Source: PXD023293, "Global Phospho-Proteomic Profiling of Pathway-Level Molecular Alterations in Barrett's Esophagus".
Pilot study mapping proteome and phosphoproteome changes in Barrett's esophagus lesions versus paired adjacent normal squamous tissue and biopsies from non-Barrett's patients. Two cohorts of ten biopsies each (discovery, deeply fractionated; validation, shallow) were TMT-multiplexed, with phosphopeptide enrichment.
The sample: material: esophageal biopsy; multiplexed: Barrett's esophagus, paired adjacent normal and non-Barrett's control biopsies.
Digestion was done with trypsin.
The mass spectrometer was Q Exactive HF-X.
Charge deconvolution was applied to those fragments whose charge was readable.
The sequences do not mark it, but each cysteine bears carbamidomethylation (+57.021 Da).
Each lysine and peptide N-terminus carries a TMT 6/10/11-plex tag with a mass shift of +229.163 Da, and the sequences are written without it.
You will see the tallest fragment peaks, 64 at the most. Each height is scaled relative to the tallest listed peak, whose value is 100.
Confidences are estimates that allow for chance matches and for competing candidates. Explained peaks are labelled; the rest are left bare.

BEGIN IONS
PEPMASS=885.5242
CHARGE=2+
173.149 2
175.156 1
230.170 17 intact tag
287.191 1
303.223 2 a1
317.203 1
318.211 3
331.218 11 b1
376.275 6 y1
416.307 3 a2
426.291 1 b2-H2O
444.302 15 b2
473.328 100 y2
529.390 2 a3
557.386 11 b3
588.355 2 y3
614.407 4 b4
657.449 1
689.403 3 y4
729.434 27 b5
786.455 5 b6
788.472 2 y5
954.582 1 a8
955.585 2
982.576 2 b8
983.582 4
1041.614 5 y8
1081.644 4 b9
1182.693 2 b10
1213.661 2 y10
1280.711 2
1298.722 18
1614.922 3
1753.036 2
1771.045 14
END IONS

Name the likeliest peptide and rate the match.
TLLGDGPVVTDPK (0.99)